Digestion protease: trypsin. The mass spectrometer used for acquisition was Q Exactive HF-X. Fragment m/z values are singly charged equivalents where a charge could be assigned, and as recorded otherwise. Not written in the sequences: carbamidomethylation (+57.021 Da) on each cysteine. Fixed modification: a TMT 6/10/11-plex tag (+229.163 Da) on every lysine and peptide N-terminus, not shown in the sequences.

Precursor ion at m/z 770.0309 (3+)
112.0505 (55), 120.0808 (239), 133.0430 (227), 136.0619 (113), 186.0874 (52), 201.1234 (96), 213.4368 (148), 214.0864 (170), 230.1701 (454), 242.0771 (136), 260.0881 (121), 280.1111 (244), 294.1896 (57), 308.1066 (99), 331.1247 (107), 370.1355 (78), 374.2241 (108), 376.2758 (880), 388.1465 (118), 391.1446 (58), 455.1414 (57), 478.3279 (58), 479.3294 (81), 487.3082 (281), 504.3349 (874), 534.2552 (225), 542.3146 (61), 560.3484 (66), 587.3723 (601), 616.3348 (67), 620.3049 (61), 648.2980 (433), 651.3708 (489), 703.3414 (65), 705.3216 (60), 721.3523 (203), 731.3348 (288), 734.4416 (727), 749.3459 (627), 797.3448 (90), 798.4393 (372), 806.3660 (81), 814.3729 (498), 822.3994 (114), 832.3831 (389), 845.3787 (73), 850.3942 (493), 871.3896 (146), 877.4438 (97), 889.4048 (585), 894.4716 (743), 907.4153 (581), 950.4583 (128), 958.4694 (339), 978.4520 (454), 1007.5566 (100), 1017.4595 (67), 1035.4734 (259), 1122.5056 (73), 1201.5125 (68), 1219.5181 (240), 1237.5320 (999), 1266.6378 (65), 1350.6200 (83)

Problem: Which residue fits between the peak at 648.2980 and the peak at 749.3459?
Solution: The gap comes to 101.0479. The residue that fits is threonine (T), residue mass 101.0477.

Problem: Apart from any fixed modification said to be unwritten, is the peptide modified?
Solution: Yes, the peptide carries oxidation on M15.

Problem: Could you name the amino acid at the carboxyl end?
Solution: Lysine, written K.

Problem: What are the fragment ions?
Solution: y(1) (376.28), y(2) (504.33), y(3) (651.37), y(4) (798.44), y(5) (958.47), b(2) (374.22), b(3) (534.26), b(4) (648.30), b(5) (749.35), b(6) (850.39), b(7) (907.42), b(8) (978.45), b(9) (1035.47), b(10) (1122.51), b(11) (1237.53), b(12) (1350.62), y(2)-NH3 (487.31), y(3)-CH4SO (587.37), y(4)-CH4SO (734.44), y(5)-CH4SO (894.47), y(6)-CH4SO (1007.56), y(9)-CH4SO (1266.64), b(5)-H2O (731.33), b(6)-H2O (832.38), b(7)-H2O (889.40), b(9)-H2O (1017.46), b(11)-H2O (1219.52), a(4) (620.30), a(5) (721.35), a(6) (822.40), a(8) (950.46), internal GAG (186.09), internal GSD-H2O (242.08), internal GSD (260.09), internal CF-CO (280.11), internal CF (308.11), internal AGSD (331.12), internal CFM[Oxidation] (455.14), imm F (120.08), imm C(cam) (133.04), tag ion (230.17)

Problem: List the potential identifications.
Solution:
1. GSCNTTGAGSDICFM[Oxidation]QK (prob. 99%)

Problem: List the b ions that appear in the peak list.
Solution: b2, b3, b4, b5, b6, b7, b8, b9, b10, b11 and b12.